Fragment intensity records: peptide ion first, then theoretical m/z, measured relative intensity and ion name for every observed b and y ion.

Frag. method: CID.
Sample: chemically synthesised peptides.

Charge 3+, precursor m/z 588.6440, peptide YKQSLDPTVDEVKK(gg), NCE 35
261.156 / 9.0 <y1>;
292.166 / 13.0 <b2>;
309.184 / 2.0 <y4 2+>;
366.698 / 7.0 <y5 2+>;
368.187 / 6.0 <b6 2+>;
389.251 / 16.0 <y2>;
416.714 / 12.0 <b7 2+>;
420.224 / 4.0 <b3>;
466.756 / 1.0 <y7 2+>;
467.237 / 10.0 <b8 2+>;
488.319 / 27.0 <y3>;
507.256 / 30.0 <b4>;
515.282 / 89.0 <y8 2+>;
516.772 / 28.0 <b9 2+>;
572.796 / 22.0 <y9 2+>;
574.285 / 16.0 <b10 2+>;
617.362 / 22.0 <y4>;
620.340 / 25.0 <b5>;
629.338 / 6.0 <y10 2+>;
638.806 / 17.0 <b11 2+>;
672.854 / 5.0 <y11 2+>;
688.341 / 9.0 <b12 2+>;
732.389 / 100.0 <y5>;
735.367 / 47.0 <b6>;
736.883 / 27.0 <y12 2+>;
752.388 / 10.0 <b13 2+>;
800.931 / 2.0 <y13 2+>;
831.457 / 18.0 <y6>;
832.420 / 9.0 <b7>;
932.505 / 3.0 <y7>;
933.468 / 15.0 <b8>;
1029.557 / 3.0 <y8>;
1032.536 / 4.0 <b9>;
1375.674 / 1.0 <b12>

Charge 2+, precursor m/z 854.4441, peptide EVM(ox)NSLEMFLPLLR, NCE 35
288.203 / 2.0 <y2>;
376.154 / 3.0 <b3>;
401.287 / 3.0 <y3>;
490.197 / 2.0 <b4>;
498.340 / 100.0 <y4>;
577.229 / 6.0 <b5>;
609.849 / 4.0 <y10 2+>;
611.424 / 35.0 <y5>;
690.313 / 10.0 <b6>;
740.389 / 24.0 <y12 2+>;
758.492 / 32.0 <y6>;
789.923 / 9.0 <y13 2+>;
819.355 / 14.0 <b7>;
889.533 / 32.0 <y7>;
950.396 / 7.0 <b8>;
1018.575 / 45.0 <y8>;
1097.464 / 14.0 <b9>;
1131.659 / 6.0 <y9>;
1210.548 / 36.0 <b10>;
1218.692 / 7.0 <y10>;
1307.601 / 2.0 <b11>;
1332.734 / 6.0 <y11>;
1420.685 / 1.0 <b12>;
1479.770 / 1.0 <y12>;
1533.769 / 5.0 <b13>

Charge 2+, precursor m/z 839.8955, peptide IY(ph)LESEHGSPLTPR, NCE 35
272.172 / 22.0 <y2>;
357.121 / 31.0 <b2>;
373.219 / 24.0 <y3>;
432.738 / 2.0 <y8 2+>;
470.205 / 21.0 <b3>;
486.303 / 5.0 <y4>;
497.259 / 1.0 <y9 2+>;
505.205 / 4.0 <b8 2+>;
540.775 / 5.0 <y10 2+>;
548.721 / 1.0 <b9 2+>;
583.356 / 100.0 <y5>;
597.247 / 5.0 <b10 2+>;
599.248 / 25.0 <b4>;
605.297 / 5.0 <y11 2+>;
661.839 / 35.0 <y12 2+>;
670.388 / 30.0 <y6>;
686.280 / 8.0 <b5>;
704.313 / 4.0 <b12 2+>;
727.410 / 84.0 <y7>;
752.840 / 6.0 <b13 2+>;
783.353 / 18.0 <y13 2+>;
815.322 / 20.0 <b6>;
864.469 / 82.0 <y8>;
952.381 / 45.0 <b7>;
993.511 / 21.0 <y9>;
1009.403 / 26.0 <b8>;
1080.543 / 59.0 <y10>;
1096.435 / 38.0 <b9>;
1193.487 / 3.0 <b10>;
1209.586 / 23.0 <y11>;
1306.572 / 40.0 <b11>;
1322.670 / 10.0 <y12>;
1407.619 / 9.0 <b12>;
1504.672 / 3.0 <b13>

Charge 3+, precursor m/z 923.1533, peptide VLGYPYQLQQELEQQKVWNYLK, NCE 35
423.260 / 1.0 <y3>;
433.245 / 3.0 <b4>;
693.361 / 1.0 <b6>;
723.382 / 1.0 <y5>;
724.898 / 2.0 <y11 2+>;
789.420 / 2.0 <y12 2+>;
821.419 / 2.0 <b7>;
822.451 / 3.0 <y6>;
853.449 / 2.0 <y13 2+>;
973.505 / 3.0 <b16 2+>;
1023.039 / 3.0 <b17 2+>;
1038.050 / 3.0 <y16 2+>;
1062.562 / 3.0 <b9>;
1078.604 / 3.0 <y8>;
1119.581 / 3.0 <y17 2+>;
1168.108 / 100.0 <y18 2+>;
1249.639 / 4.0 <y19 2+>;
1278.150 / 32.0 <y20 2+>;
1334.692 / 2.0 <y21 2+>;
1335.706 / 2.0 <y10>;
1432.747 / 2.0 <b12>

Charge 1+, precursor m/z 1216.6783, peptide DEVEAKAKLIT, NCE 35
473.188 / 2.0 <b4>;
544.225 / 4.0 <b5>;
672.320 / 3.0 <b6>;
673.461 / 1.0 <y6>;
743.357 / 14.0 <b7>;
744.498 / 3.0 <y7>;
871.452 / 14.0 <b8>;
972.609 / 2.0 <y9>;
984.536 / 32.0 <b9>;
1097.620 / 100.0 <b10>;
1101.651 / 5.0 <y10>

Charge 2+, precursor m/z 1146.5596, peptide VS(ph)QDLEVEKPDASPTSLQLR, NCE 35
416.262 / 2.0 <y3>;
529.346 / 2.0 <y4>;
616.378 / 3.0 <y5>;
656.865 / 1.0 <y12 2+>;
696.308 / 1.0 <b12 2+>;
717.425 / 1.0 <y6>;
739.824 / 1.0 <b13 2+>;
770.920 / 4.0 <y14 2+>;
814.478 / 21.0 <y7>;
835.441 / 2.0 <y15 2+>;
838.874 / 1.0 <b15 2+>;
882.390 / 39.0 <b16 2+>;
891.983 / 49.0 <y16 2+>;
901.510 / 15.0 <y8>;
949.497 / 5.0 <y17 2+>;
972.547 / 49.0 <y9>;
980.397 / 2.0 <b8>;
1013.526 / 19.0 <y18 2+>;
1087.574 / 6.0 <y10>;
1097.025 / 2.0 <y19 2+>;
1108.492 / 4.0 <b9>;
1184.627 / 100.0 <y11>;
1312.722 / 28.0 <y12>;
1320.572 / 6.0 <b11>;
1391.609 / 1.0 <b12>;
1441.765 / 14.0 <y13>;
1478.641 / 2.0 <b13>;
1540.833 / 14.0 <y14>;
1669.875 / 3.0 <y15>

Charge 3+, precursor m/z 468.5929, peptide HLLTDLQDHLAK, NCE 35
147.113 / 5.0 <y1>;
218.150 / 11.0 <y2>;
233.145 / 2.0 <b4 2+>;
234.650 / 6.0 <y4 2+>;
251.150 / 39.0 <b2>;
292.164 / 3.0 <y5 2+>;
331.234 / 9.0 <y3>;
347.200 / 17.0 <b6 2+>;
356.193 / 6.0 <y6 2+>;
364.234 / 7.0 <b3>;
411.229 / 2.0 <b7 2+>;
412.735 / 55.0 <y7 2+>;
520.772 / 13.0 <y9 2+>;
537.272 / 22.0 <b9 2+>;
577.314 / 38.0 <y10 2+>;
580.309 / 100.0 <b5>;
583.320 / 47.0 <y5>;
593.814 / 24.0 <b10 2+>;
629.333 / 48.0 <b11 2+>;
633.856 / 30.0 <y11 2+>;
693.393 / 23.0 <b6>;
711.378 / 26.0 <y6>;
821.452 / 2.0 <b7>;
824.462 / 4.0 <y7>;
936.479 / 7.0 <b8>;
939.489 / 4.0 <y8>;
1040.537 / 3.0 <y9>

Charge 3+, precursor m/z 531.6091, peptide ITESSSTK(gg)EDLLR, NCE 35
175.119 / 4.0 <y1>;
201.147 / 2.0 <y3 2+>;
215.139 / 25.0 <b2>;
288.203 / 7.0 <y2>;
344.182 / 2.0 <b3>;
401.287 / 8.0 <y3>;
431.214 / 3.0 <b4>;
444.251 / 10.0 <y6 2+>;
474.735 / 3.0 <b8 2+>;
494.775 / 9.0 <y7 2+>;
516.314 / 14.0 <y4>;
518.246 / 3.0 <b5>;
538.291 / 2.0 <y8 2+>;
539.257 / 2.0 <b9 2+>;
581.807 / 14.0 <y9 2+>;
596.770 / 3.0 <b10 2+>;
625.323 / 24.0 <y10 2+>;
645.357 / 23.0 <y5>;
653.312 / 4.0 <b11 2+>;
689.844 / 100.0 <y11 2+>;
706.325 / 1.0 <b7>;
709.854 / 1.0 <b12 2+>;
887.495 / 2.0 <y6>;
988.542 / 1.0 <y7>

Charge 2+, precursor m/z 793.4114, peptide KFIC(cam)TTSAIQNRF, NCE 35
276.171 / 5.0 <b2>;
322.187 / 5.0 <y2>;
374.709 / 2.0 <y6 2+>;
389.255 / 11.0 <b3>;
418.225 / 2.0 <y7 2+>;
436.230 / 17.0 <y3>;
468.749 / 2.0 <y8 2+>;
519.272 / 1.0 <y9 2+>;
549.285 / 6.0 <b4>;
564.289 / 53.0 <y4>;
575.800 / 2.0 <b10 2+>;
599.288 / 6.0 <y10 2+>;
632.821 / 7.0 <b11 2+>;
650.333 / 9.0 <b5>;
655.830 / 1.0 <y11 2+>;
677.373 / 36.0 <y5>;
710.872 / 100.0 <b12 2+>;
729.364 / 22.0 <y12 2+>;
748.410 / 33.0 <y6>;
751.381 / 14.0 <b6>;
835.442 / 53.0 <y7>;
838.413 / 8.0 <b7>;
909.450 / 20.0 <b8>;
936.490 / 50.0 <y8>;
1022.534 / 28.0 <b9>;
1037.537 / 55.0 <y9>;
1150.593 / 11.0 <b10>;
1197.568 / 84.0 <y10>;
1264.635 / 3.0 <b11>;
1310.652 / 61.0 <y11>;
1457.721 / 33.0 <y12>

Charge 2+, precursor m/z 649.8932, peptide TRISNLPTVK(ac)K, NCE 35
258.156 / 3.0 <b2>;
317.218 / 55.0 <y2>;
371.240 / 2.0 <b3>;
416.287 / 14.0 <y3>;
442.253 / 2.0 <b8 2+>;
458.272 / 4.0 <b4>;
464.777 / 1.0 <y8 2+>;
491.788 / 1.0 <b9 2+>;
517.334 / 6.0 <y4>;
521.319 / 2.0 <y9 2+>;
572.315 / 16.0 <b5>;
576.840 / 14.0 <b10 2+>;
599.369 / 2.0 <y10 2+>;
614.387 / 83.0 <y5>;
685.399 / 84.0 <b6>;
727.471 / 12.0 <y6>;
782.452 / 5.0 <b7>;
841.514 / 4.0 <y7>;
883.500 / 27.0 <b8>;
928.546 / 8.0 <y8>;
982.568 / 100.0 <b9>;
1041.630 / 15.0 <y9>;
1152.674 / 62.0 <b10>

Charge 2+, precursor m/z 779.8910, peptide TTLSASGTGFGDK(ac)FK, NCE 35
294.181 / 10.0 <y2>;
316.187 / 2.0 <b3>;
403.219 / 7.0 <b4>;
420.716 / 5.0 <y7 2+>;
464.287 / 13.0 <y3>;
474.256 / 9.0 <b5>;
543.267 / 15.0 <y10 2+>;
561.288 / 10.0 <b6>;
579.314 / 18.0 <y4>;
618.309 / 5.0 <b7>;
622.301 / 7.0 <y12 2+>;
633.304 / 1.0 <b13 2+>;
636.335 / 54.0 <y5>;
678.843 / 51.0 <y13 2+>;
719.357 / 11.0 <b8>;
729.367 / 4.0 <y14 2+>;
783.404 / 1.0 <y6>;
840.425 / 70.0 <y7>;
923.447 / 14.0 <b10>;
941.473 / 30.0 <y8>;
980.468 / 12.0 <b11>;
998.494 / 78.0 <y9>;
1085.526 / 100.0 <y10>;
1095.495 / 8.0 <b12>;
1156.563 / 35.0 <y11>;
1243.595 / 37.0 <y12>;
1265.601 / 9.0 <b13>;
1356.679 / 6.0 <y13>;
1412.669 / 12.0 <b14>

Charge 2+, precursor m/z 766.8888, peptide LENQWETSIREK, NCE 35
243.134 / 10.0 <b2>;
276.155 / 2.0 <y2>;
357.177 / 5.0 <b3>;
432.257 / 23.0 <y3>;
485.235 / 11.0 <b4>;
524.775 / 5.0 <y8 2+>;
545.341 / 14.0 <y4>;
588.804 / 5.0 <y9 2+>;
629.315 / 2.0 <b10 2+>;
632.373 / 32.0 <y5>;
645.826 / 100.0 <y10 2+>;
671.315 / 14.0 <b5>;
693.836 / 4.0 <b11 2+>;
710.347 / 20.0 <y11 2+>;
733.420 / 66.0 <y6>;
800.357 / 7.0 <b6>;
862.463 / 66.0 <y7>;
901.405 / 3.0 <b7>;
988.437 / 1.0 <b8>;
1048.542 / 60.0 <y8>;
1101.521 / 1.0 <b9>;
1176.601 / 10.0 <y9>;
1257.622 / 9.0 <b10>;
1290.644 / 11.0 <y10>;
1386.665 / 7.0 <b11>

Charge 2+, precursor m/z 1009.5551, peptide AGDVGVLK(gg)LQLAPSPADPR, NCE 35
387.199 / 1.0 <y3>;
400.183 / 1.0 <b5>;
484.282 / 2.0 <b9 2+>;
499.251 / 4.0 <b6>;
555.289 / 10.0 <y5>;
612.335 / 5.0 <b7>;
640.372 / 1.0 <b12 2+>;
642.321 / 3.0 <y6>;
739.373 / 100.0 <y7>;
760.433 / 1.0 <y13 2+>;
780.941 / 4.0 <b15 2+>;
809.967 / 2.0 <y14 2+>;
810.410 / 54.0 <y8>;
838.478 / 5.0 <y15 2+>;
854.473 / 12.0 <b8>;
888.012 / 6.0 <y16 2+>;
922.499 / 1.0 <b18 2+>;
923.495 / 19.0 <y9>;
945.526 / 5.0 <y17 2+>;
967.557 / 18.0 <b9>;
974.037 / 2.0 <y18 2+>;
1051.553 / 17.0 <y10>;
1095.616 / 12.0 <b10>;
1164.637 / 19.0 <y11>;
1208.700 / 39.0 <b11>;
1279.737 / 84.0 <b12>;
1376.790 / 2.0 <b13>;
1406.775 / 12.0 <y12>;
1463.822 / 9.0 <b14>;
1519.859 / 9.0 <y13>;
1618.927 / 1.0 <y14>;
1631.911 / 5.0 <b16>;
1675.949 / 1.0 <y15>;
1746.938 / 83.0 <b17>

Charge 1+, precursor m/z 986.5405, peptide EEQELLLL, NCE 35
387.151 / 2.0 <b3>;
629.278 / 9.0 <b5>;
728.455 / 2.0 <y6>;
742.362 / 52.0 <b6>;
855.446 / 100.0 <b7>